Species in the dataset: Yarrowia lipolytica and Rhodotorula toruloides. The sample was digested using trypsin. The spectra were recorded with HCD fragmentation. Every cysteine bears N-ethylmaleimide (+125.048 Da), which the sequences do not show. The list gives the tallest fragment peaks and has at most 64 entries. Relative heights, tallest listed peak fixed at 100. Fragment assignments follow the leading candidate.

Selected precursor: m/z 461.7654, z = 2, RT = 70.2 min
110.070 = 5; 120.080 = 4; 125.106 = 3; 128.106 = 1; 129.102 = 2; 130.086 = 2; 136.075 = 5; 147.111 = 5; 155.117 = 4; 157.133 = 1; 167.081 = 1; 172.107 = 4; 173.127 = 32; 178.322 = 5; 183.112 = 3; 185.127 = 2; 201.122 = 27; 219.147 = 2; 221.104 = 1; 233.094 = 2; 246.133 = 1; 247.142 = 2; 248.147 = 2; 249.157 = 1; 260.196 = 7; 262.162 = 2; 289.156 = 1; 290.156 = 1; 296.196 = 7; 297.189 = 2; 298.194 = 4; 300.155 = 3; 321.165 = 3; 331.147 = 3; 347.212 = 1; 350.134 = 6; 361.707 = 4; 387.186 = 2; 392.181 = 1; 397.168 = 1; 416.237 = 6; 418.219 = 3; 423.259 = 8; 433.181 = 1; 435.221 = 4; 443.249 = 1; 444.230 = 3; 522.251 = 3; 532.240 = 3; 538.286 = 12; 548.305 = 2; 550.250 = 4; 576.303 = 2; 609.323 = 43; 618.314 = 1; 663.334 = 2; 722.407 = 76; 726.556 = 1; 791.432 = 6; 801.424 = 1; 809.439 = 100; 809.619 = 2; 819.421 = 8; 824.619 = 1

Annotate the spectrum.
y1 +K (147.11), y2 +L (260.20), y3 +Y (423.26), y4 +D (538.29), y5 +A (609.32), y6 +L (722.41), y6++ (361.71), y7 +S (809.44), b2 +LS (201.12), b6 (663.33), y1-H2O (129.10), y1-NH3 (130.09), y7-H2O (791.43), b2-H2O (183.11), b3-H2O (296.20), a2 (173.13), internal LA-CO (157.13), internal LA (185.13), internal LAD (300.16), internal ADY (350.13), internal SLAD (387.19), internal DYL (392.18), imm Y (136.08)

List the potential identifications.
LSLADYLK
Chance of being right: 99%

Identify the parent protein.
FGENESH: predicted gene_8.483 protein (FGENESH: predicted gene_8.483, A0A0K3CJD2, Rhodotorula toruloides), residues 253 to 260; number of other genes with the same peptide: 3.